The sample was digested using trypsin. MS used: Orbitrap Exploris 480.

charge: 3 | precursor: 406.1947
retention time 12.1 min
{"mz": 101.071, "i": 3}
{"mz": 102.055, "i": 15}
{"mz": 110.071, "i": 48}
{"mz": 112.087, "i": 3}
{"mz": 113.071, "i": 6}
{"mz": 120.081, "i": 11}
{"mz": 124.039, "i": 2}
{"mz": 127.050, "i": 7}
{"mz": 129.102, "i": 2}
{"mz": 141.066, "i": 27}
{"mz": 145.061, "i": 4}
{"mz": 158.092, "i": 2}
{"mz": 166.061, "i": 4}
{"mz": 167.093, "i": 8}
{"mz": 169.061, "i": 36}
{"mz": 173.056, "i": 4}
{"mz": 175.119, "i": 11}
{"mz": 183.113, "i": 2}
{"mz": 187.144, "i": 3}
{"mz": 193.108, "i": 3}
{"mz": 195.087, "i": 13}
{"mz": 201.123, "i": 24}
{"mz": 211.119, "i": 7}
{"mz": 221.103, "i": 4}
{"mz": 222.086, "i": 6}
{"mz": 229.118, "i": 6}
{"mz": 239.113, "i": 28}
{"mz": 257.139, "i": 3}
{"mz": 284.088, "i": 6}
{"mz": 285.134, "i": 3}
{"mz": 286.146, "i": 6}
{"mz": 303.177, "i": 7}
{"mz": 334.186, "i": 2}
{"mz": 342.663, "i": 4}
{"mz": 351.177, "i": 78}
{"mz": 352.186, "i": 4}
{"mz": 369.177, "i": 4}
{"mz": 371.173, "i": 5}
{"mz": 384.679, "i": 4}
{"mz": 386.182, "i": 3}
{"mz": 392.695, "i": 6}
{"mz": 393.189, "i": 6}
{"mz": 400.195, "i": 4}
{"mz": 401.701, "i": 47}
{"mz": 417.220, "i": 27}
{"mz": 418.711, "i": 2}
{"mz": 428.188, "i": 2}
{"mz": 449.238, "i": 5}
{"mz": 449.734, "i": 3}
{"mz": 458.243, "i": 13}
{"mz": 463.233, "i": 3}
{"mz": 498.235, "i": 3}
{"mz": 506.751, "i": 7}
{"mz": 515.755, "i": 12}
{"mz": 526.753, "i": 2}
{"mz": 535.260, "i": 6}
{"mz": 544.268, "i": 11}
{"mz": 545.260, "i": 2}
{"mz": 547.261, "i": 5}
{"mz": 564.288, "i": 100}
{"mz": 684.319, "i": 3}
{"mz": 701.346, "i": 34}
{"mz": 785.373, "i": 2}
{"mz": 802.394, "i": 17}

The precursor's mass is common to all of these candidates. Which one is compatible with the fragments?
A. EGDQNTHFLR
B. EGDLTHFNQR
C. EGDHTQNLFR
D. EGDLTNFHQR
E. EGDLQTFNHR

Answer: B
Matching b and y ions: 4 for A, 11 for B, 4 for C, 9 for D and 6 for E.

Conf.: 99%
Peak annotations:
imm(Q): 101.071
a1: 102.055
imm(H): 110.071
imm(R-NH3): 112.087
imm(F): 120.081
internal GD-CO: 145.061
y1-NH3: 158.092
b2-H2O: 169.061
internal GD: 173.056
y1: 175.119
internal DL-CO: 201.123
internal TH-CO: 211.119
internal TH-H2O: 221.103
internal DL: 229.118
internal TH: 239.113
internal HF-CO: 257.139
b3-H2O: 284.088
internal HF: 285.134
y2: 303.177
y5-NH3^2: 342.663
y5^2: 351.177
internal THF: 386.182
y6-H2O^2: 392.695
y6-NH3^2: 393.189
p-H2O^3: 400.195
y6^2: 401.701
y3: 417.220
y7-H2O^2: 449.238
y7-NH3^2: 449.734
y7^2: 458.243
y8-H2O^2: 506.751
y8^2: 515.755
y9-H2O^2: 535.260
y9^2: 544.268
y4-NH3: 547.261
y4: 564.288
y5-NH3: 684.319
y5: 701.346
y6-NH3: 785.373
y6: 802.394